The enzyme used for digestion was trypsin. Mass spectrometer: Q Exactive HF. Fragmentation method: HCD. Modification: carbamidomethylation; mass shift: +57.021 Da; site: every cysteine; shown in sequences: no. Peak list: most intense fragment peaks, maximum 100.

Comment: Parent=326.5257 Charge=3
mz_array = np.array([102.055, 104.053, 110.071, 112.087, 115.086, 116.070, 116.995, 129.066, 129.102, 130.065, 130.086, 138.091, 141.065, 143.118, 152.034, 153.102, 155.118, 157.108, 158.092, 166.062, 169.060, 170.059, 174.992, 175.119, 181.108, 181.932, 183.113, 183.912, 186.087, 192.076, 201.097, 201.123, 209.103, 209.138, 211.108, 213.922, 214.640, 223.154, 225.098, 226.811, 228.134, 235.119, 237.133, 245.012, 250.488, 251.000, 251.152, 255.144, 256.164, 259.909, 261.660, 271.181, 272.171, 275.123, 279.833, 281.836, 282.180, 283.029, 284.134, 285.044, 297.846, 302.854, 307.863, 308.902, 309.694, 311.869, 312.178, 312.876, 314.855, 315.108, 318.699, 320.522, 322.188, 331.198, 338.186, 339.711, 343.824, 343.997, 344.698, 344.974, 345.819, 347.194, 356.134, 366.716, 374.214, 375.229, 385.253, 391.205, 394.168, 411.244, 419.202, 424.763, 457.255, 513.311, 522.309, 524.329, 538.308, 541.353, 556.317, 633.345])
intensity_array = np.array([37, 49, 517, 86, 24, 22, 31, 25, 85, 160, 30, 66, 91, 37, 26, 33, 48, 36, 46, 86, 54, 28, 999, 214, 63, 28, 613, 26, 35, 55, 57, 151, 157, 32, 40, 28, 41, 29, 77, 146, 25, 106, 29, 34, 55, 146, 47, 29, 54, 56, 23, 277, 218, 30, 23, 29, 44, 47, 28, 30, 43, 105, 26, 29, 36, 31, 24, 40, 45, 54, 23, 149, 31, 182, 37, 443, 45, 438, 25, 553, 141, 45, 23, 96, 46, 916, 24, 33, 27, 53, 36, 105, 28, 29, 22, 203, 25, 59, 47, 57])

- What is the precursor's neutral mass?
  976.555 Da, where the mass equals 3 times (m/z − 1.00728).

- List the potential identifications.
  EVAHLRPR, 99%

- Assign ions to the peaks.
  102.055  a1
110.071  immonium H
112.087  immonium R-NH3
157.108  y1-H2O
158.092  y1-NH3
175.119  y1
201.123  a2
211.108  b2-H2O
214.640  y3++
226.811  y5+++
250.488  y6+++
255.144  y2-NH3
271.181  y4++
272.171  y2
320.522  prec-H2O+++
322.188  int AHL
331.198  y5-NH3++
339.711  y5++
344.698  b6-H2O++
366.716  y6-NH3++
375.229  y6++
411.244  y3-NH3
419.202  b4-H2O
424.763  y7++
524.329  y4-NH3
541.353  y4